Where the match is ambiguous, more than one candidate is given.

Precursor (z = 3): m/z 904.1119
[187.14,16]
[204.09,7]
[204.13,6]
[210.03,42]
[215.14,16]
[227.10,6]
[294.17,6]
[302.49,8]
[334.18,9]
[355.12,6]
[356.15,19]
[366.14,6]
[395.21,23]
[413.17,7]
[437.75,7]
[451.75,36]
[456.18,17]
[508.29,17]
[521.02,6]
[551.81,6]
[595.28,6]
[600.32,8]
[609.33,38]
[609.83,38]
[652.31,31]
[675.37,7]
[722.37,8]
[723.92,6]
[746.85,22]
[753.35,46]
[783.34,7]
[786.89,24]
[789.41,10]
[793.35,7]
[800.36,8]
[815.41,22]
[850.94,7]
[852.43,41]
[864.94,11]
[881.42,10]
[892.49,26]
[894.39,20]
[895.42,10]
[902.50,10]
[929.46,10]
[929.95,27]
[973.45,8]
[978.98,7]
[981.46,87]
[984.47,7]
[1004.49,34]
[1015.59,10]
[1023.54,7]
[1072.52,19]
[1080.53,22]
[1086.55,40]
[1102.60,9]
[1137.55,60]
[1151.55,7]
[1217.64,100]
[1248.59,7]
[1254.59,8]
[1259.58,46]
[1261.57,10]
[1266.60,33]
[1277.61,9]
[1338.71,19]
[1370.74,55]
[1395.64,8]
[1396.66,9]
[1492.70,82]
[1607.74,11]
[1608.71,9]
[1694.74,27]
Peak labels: 595.28 is y4; 652.31 is y5; 753.35 is y6; 852.43 is y7; 981.46 is y8; 1080.53 is y9; 1137.55 is y10; 1266.60 is y11; 1395.64 is y12; 1492.70 is y13; 746.85 is y13²⁺; 1607.74 is y14; 1694.74 is y15; 294.17 is b2; 675.37 is b6; 789.41 is b7; 395.21 is b7²⁺; 902.50 is b8; 451.75 is b8²⁺; 1015.59 is b9; 508.29 is b9²⁺; 1102.60 is b10; 551.81 is b10²⁺; 1217.64 is b11; 609.33 is b11²⁺; 722.37 is b13²⁺; 786.89 is b14²⁺; 815.41 is b15²⁺; 864.94 is b16²⁺; 929.46 is b17²⁺; 978.98 is b18²⁺; 1248.59 is y11-H2O; 895.42 is y16-H2O²⁺; 1277.61 is y23-H2O²⁺; 600.32 is b11-H2O²⁺; 1259.58 is b23-NH3²⁺; 227.10 is internal PE; 356.15 is internal PEQ(+0.98); 413.17 is internal PEQ(+0.98)G; 609.83 is b11²⁺ isotope
Top hit: HRQGPVNLLSDPEQ(+0.98)GVEVTGQYER at M+1
Match probability: 0.90
Mods: deamidation on Q14
Theoretical neutral mass: 2708.3154 Da
Share of listed intensity explained: 67%
Backbone bonds with an ion: 16 of 23
From protein: Inter-alpha-trypsin inhibitor heavy chain H4 (ITIH4, Q14624)
Protein's organism: Homo sapiens
Stretches of unproven order: H1-R2, Q3-V6, Q21-R24

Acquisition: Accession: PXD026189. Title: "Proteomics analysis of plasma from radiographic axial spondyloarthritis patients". The origin of the sample is Homo sapiens. Recorded for this sample: material: depleted plasma; treatment: adalimumab; clinical group: axial spondyloarthritis, non-responder. Digestion enzyme: trypsin. Instrument used: Q Exactive HF.